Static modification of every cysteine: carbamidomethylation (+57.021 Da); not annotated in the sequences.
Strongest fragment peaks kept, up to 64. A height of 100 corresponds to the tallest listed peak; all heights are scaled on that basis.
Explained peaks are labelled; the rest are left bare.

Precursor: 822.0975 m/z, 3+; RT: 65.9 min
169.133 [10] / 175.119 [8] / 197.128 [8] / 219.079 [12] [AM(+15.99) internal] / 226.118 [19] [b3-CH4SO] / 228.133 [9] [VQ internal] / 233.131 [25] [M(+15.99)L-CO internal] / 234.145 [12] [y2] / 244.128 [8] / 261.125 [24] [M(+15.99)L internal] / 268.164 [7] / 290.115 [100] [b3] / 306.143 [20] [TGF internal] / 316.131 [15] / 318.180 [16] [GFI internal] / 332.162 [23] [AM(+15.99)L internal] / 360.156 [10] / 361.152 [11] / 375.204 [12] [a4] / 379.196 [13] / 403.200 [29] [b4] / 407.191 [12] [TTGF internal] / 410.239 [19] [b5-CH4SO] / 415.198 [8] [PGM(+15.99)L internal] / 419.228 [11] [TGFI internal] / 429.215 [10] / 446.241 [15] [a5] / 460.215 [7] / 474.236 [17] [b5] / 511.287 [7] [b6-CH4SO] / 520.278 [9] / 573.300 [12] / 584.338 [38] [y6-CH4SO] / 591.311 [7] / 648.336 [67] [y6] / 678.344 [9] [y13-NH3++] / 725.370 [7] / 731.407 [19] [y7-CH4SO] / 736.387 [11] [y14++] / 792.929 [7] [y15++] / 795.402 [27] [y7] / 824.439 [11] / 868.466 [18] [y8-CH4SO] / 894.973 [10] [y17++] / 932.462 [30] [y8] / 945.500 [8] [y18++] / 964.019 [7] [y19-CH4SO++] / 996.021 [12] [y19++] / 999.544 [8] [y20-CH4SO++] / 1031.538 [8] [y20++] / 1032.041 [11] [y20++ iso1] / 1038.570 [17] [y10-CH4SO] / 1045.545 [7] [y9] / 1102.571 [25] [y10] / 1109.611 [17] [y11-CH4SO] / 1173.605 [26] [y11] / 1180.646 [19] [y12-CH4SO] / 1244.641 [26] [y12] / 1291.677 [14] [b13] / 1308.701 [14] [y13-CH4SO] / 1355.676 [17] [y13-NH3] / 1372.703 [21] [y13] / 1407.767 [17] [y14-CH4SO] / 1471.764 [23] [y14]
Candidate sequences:
#1 AAM(+15.99)LATTGFIVQAAGIHFPGM(+15.99)LSK [near certain]
Mods: oxidation on M3 and oxidation on M21
Chemical formula: C111H178N28O31S2
Calculated monoisotopic mass: 2463.2654 Da
Bonds covered: 16 of 23
Species: Phaeodactylum tricornutum
Measured neutral mass: 2463.271 Da
Stretches of unproven order: A1-M3, G8-F9, P19-L22, S23-K24

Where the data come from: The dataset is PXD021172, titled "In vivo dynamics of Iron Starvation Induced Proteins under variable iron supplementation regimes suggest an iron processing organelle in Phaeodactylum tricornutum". Material from Phaeodactylum tricornutum was analysed. Experimental condition: material: cells. Cleaved with trypsin. Instrument: Q Exactive Plus.